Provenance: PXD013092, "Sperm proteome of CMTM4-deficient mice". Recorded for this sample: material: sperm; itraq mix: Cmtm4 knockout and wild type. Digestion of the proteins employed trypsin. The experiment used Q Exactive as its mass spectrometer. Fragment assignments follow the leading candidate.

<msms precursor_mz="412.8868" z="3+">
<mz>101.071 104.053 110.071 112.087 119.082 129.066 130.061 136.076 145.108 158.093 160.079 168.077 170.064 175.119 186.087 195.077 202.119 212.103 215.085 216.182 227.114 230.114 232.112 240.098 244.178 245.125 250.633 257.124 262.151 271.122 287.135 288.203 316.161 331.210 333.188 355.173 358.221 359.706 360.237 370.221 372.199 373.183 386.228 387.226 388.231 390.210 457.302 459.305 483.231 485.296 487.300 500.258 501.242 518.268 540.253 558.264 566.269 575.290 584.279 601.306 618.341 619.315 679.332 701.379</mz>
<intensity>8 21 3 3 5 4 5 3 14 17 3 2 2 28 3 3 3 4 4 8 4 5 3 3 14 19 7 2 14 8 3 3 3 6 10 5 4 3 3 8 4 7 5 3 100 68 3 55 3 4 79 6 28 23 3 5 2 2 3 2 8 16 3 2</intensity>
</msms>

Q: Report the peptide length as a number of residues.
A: 11 residues in total.

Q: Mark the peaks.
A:
175.119 y1
262.151 y2
333.188 y3
390.210 y4
518.268 y5
619.315 y6
244.178 b1
331.210 b2
388.231 b3
487.300 b4
618.341 b5
158.093 y1-NH3
245.125 y2-NH3
316.161 y3-NH3
372.199 y4-H2O
373.183 y4-NH3
500.258 y5-H2O
501.242 y5-NH3
250.633 y5-H2O^2
601.306 y6-H2O
370.221 b3-H2O
701.379 b6-H2O
216.182 a1
360.237 a3
459.305 a4
129.066 int GA
186.087 int QG
202.119 int TQ-CO
212.103 int TQ-H2O
230.114 int TQ
257.124 int QGA
287.135 int TQG
101.071 imm. Q
104.053 imm. M
112.087 imm. R-NH3
145.108 whole tag

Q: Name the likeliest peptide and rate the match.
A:
#1 [iTRAQ4plex]-VSGVMTQGASR | near certain

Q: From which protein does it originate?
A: Lactadherin (Mfge8, P21956), residues 216 to 226; the same sequence is also encoded elsewhere (other genes: 1).

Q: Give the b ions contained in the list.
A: b1, b2, b3, b4 and b5.